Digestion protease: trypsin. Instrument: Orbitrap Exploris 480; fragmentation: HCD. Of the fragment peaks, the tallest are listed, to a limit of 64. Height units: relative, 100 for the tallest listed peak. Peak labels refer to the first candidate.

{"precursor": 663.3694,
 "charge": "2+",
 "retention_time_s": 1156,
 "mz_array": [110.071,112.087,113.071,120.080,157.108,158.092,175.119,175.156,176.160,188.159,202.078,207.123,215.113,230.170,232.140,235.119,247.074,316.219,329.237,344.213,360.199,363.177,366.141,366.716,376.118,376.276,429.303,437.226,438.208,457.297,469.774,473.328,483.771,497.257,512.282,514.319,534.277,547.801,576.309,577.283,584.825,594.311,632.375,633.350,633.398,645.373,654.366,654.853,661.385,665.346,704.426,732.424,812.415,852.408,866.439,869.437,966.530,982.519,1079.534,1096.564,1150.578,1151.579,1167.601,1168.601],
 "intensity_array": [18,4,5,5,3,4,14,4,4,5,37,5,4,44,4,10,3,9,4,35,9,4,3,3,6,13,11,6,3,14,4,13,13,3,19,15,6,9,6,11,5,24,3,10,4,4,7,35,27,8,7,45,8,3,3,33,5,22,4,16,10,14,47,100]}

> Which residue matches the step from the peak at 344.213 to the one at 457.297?
The difference is 113.084, which corresponds to leucine or isoleucine (L/I), residue mass 113.084.

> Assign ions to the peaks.
y1	175.119
y2	232.140
y4	360.199
y5	497.257
y6	594.311
y7	665.346
y8	812.415
y9	869.437
y10	982.519
b1	344.213
b2	457.297
b3	514.319
b4	661.385
b5	732.424
b7	966.530
b7^2+	483.771
b8^2+	512.282
b9^2+	547.801
b10^2+	576.309
y1-H2O	157.108
y1-NH3	158.092
y2-NH3	215.113
y6-NH3	577.283
y9-NH3	852.408
a1	316.219
a2	429.303
a5	704.426
precursor-H2O^2+	654.366
precursor-NH3^2+	654.853
int PH-CO	207.123
int PH	235.119
int APHG	363.177
imm(H)	110.071
imm(R-NH3)	112.087
imm(F)	120.080
whole tag	230.170

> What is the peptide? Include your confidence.
[+229.1629]-NLGFAPHGAGR, 0.99

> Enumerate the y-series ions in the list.
y1, y2, y4, y5, y6, y7, y8, y9 and y10.